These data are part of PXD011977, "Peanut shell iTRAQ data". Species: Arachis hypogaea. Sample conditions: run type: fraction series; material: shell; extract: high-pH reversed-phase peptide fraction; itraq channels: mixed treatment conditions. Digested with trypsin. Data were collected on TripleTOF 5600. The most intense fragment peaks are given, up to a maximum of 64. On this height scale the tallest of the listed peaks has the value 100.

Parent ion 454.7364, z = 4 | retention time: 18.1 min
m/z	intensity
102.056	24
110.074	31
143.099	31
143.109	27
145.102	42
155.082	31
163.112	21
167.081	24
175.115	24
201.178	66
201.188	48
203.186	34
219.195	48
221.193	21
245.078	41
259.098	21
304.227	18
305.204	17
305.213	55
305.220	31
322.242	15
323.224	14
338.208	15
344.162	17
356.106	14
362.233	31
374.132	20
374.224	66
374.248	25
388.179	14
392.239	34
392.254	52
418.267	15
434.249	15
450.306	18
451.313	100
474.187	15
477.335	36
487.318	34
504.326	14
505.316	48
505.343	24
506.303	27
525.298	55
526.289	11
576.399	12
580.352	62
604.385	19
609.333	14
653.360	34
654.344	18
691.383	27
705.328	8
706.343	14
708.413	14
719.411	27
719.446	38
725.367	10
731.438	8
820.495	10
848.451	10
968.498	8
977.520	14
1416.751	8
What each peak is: y1+ 451.313, y2+ 580.352, y3+ 708.413, y5+ 968.498, b1+ 392.239, b2+ 505.316, b3+ 604.385, b4+ 719.411, b5+ 848.451, b6+ 977.520, y3-NH3+ 691.383, b2-H2O+ 487.318, a2+ 477.335, a3+ 576.399
Leading candidate: (+304.21)-SLVDEEMQEK(+304.21) - 0.99
Calculated mass: 1814.9545 Da
Cleavages seen: 9 of 9
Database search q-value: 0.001
Residues the ladder does not order: none